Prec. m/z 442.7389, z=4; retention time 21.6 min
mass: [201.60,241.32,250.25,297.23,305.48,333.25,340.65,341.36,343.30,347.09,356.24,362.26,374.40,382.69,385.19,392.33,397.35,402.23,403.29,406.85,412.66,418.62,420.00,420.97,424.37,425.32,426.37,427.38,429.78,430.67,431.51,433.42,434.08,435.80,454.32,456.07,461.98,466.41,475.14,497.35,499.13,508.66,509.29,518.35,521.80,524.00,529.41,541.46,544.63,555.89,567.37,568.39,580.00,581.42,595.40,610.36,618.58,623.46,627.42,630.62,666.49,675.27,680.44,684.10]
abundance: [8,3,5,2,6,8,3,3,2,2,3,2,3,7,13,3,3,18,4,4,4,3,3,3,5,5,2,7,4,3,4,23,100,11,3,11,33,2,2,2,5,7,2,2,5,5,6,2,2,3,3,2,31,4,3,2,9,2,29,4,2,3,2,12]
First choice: [Carbamidomethyl]-GRNPQTGKEIDIPASK
Chance of being right: 0.65
Measured neutral mass: 1766.926 Da
Fragment matches:
385.19 → b3
402.23 → y4
403.29 → y4 iso1
461.98 → y13^3
580.00 → y11^2
610.36 → b5
618.58 → b11-18^2
627.42 → b11^2
684.10 → b12^2

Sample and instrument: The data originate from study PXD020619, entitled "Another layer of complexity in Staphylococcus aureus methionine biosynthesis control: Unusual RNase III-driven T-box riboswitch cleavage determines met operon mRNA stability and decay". In terms of species, the sample is from Staphylococcus aureus subsp. aureus str. Newman. Conditions of this sample: strain: Newman; material: cells; medium: chemically defined medium without methionine; treatment: methionine addition after methionine deprivation; dose: 10 mM methionine; time: 60 min after methionine addition; method: Orbitrap Elite, label-free. For digestion, trypsin was used. Ion dissociation was performed by CID. MS2 resolution: low (0.5 m/z tolerance).